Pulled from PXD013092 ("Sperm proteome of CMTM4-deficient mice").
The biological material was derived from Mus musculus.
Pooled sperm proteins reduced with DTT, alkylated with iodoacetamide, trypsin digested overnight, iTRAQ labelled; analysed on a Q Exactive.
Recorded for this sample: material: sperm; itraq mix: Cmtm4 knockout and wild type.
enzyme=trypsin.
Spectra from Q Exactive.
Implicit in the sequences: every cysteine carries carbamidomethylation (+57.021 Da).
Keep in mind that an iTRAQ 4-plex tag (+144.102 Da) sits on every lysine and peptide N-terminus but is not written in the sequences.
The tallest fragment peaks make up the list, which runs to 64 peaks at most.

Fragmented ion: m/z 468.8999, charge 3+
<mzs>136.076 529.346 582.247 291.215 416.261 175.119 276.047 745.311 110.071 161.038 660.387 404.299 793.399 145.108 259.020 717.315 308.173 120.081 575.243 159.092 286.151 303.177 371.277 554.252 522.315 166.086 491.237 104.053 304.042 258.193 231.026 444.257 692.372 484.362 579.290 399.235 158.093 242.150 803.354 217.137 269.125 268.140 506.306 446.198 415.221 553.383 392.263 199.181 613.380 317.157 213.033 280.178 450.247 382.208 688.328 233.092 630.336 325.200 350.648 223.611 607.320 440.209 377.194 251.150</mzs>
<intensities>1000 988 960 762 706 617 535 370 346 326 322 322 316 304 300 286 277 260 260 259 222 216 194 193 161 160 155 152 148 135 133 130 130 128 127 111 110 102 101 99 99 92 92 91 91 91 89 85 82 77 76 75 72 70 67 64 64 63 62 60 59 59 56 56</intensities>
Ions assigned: 175.119 is y1, 303.177 is y2, 416.261 is y3, 529.346 is y4, 660.387 is y5, 308.173 is b1, 582.247 is b3, 745.311 is b4, 158.093 is y1-NH3, 286.151 is y2-NH3, 399.235 is y3-NH3, 280.178 is a1, 440.209 is a2, 554.252 is a3, 717.315 is a4, 242.150 is int LQ, 104.053 is imm(M), 136.076 is imm(Y), 145.108 is cleaved tag
Top candidate: YCNYMILQR [almost certain, 99%]
Elemental formula: C59[13C]3H97N16[15N]O16S2
Mass error: -2.3 ppm
Matched intensity: 50%
Bonds covered: 7 of 8
Protein's organism: Mus musculus
Measured neutral mass: 1403.678 Da
Residues the ladder does not order: C2-N3